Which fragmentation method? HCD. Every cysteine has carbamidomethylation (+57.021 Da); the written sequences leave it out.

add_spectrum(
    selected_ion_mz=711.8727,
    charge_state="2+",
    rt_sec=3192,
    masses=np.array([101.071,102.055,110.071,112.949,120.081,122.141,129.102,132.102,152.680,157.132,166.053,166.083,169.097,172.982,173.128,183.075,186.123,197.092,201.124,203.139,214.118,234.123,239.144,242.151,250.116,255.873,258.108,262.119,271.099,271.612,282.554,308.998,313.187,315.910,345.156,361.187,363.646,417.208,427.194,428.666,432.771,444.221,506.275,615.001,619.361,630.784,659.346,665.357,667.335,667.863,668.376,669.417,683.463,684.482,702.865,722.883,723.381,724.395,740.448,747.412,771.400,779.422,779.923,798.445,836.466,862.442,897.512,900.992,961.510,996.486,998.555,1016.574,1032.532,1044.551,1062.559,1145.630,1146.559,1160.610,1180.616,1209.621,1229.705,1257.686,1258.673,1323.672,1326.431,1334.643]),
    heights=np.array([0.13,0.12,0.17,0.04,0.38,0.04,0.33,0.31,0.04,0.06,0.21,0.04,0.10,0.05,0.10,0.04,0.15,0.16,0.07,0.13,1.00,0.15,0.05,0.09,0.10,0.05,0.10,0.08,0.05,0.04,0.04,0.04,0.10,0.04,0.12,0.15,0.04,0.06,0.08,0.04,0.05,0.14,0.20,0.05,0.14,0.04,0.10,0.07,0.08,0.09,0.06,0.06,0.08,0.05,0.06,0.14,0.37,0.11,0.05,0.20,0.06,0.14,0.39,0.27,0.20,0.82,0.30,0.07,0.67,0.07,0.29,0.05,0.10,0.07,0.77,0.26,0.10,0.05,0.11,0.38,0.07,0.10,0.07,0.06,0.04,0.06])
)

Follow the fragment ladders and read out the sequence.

Taking the precursor at m/z 711.8727 with its charge of 2+, we get a neutral mass of 1421.731 Da.

Series: y; read from: C-terminus; start: water plus a proton (19.018):
y1 166.053: +147.035 = M(+15.99)
y? 506.275: +340.222 = a stretch that the mass alone does not identify
y? 619.361: +113.086 = L/I
y? 747.412: +128.051 = Q
y? 862.442: +115.030 = D
y? 961.510: +99.068 = V
y? 1062.559: +101.049 = T
y? 1209.621: +147.062 = F
y? 1323.672: +114.051 = N
Interval from the last y ion to the full peptide (MH+): 99.07 = V

b series read N-terminus first; origin at a proton (1.007):
b2 214.118: +213.111 = a gap that may be G + R, or N + V (this step gives no order)
b3 361.187: +147.069 = F
b? 1257.686: +896.499 = a stretch that the mass alone does not identify
Last b -> MH+ - H2O (whole peptide): 147.04 = M(+15.99)

Putting the steps together: VNFTVDQL[340.222 Da]M(+15.99). This is not a full sequence. Read L as L or I.

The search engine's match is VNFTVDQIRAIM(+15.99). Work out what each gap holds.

340.222 = RAI (calculated 340.222)
Calculated mass 1421.734 Da; observed 1421.731 Da.

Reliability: almost certain
What each peak is: {"y1": 166.053, "y4": 506.275, "y5": 619.361, "y6": 747.412, "y7": 862.442, "y8": 961.510, "y9": 1062.559, "y10": 1209.621, "y11": 1323.672, "b2": 214.118, "b3": 361.187, "b11": 1257.686, "y1-CH4SO": 102.055, "y7-CH4SO": 798.445, "y8-CH4SO": 897.512, "y9-CH4SO": 998.555, "y9-H2O": 1044.551, "y10-CH4SO": 1145.630, "b2-NH3": 197.092, "b4-H2O": 444.221, "a2": 186.123, "a11": 1229.705, "precursor-H2O++": 702.865, "int. TV-CO": 173.128, "int. TV": 201.124, "int. NF-CO": 234.123, "int. QI": 242.151, "int. NF": 262.119, "imm Q": 101.071, "imm F": 120.081}